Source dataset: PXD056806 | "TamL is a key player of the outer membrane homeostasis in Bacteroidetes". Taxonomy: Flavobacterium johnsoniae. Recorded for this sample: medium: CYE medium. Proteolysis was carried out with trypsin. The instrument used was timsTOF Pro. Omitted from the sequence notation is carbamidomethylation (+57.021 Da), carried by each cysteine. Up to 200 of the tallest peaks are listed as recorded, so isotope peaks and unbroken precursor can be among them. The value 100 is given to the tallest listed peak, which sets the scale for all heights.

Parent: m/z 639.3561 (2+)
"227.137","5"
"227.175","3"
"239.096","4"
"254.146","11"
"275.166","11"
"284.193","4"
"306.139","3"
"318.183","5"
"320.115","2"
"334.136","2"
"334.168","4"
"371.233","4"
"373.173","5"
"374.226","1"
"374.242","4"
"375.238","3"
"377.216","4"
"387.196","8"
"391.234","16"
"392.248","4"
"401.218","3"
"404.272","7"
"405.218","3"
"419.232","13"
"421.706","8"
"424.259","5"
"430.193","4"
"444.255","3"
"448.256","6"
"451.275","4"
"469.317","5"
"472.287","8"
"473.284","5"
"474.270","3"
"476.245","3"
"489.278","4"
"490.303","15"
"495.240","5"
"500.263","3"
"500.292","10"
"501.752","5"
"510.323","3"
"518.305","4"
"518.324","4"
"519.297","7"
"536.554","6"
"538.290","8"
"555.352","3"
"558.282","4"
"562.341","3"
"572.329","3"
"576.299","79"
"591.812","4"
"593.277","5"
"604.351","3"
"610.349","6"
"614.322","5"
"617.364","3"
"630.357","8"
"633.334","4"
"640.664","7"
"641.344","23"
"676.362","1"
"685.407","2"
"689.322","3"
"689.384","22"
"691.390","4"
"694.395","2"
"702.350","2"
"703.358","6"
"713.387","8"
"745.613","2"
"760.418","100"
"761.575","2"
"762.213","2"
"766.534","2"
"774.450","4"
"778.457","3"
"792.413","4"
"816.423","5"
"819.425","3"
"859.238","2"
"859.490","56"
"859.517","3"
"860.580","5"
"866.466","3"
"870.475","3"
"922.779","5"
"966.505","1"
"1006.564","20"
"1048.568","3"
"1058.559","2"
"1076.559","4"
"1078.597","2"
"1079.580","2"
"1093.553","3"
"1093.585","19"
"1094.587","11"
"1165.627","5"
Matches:
#1 LASFVAISDVQK (0.99)
Modifications: none; Molecular formula: C58H96N14O18; Monoisotopic mass: 1276.7027 Da; Share of listed intensity explained: 57%; Bonds covered: 8 of 11; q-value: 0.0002; Residues the ladder does not order: L1-A2, S8-D9, Q11-K12
Marked peaks:
760.42  y(7)
576.30  y(5)
859.49  y(8)
689.38  y(6)
1006.56  y(9)
1093.59  y(10)
391.23  a(4)
490.30  a(5)
419.23  b(4)
254.15  b(3)-18
1094.59  y(10) isotope
275.17  y(2)
500.29  b(5)-18
538.29  y(10)-18^2+
630.36  prec-18^2+
318.18  internal FVA
558.28  y(5)-18
518.31  b(5)
1076.56  y(10)-17
430.19  internal SDVQ
374.24  y(3)
401.22  b(4)-18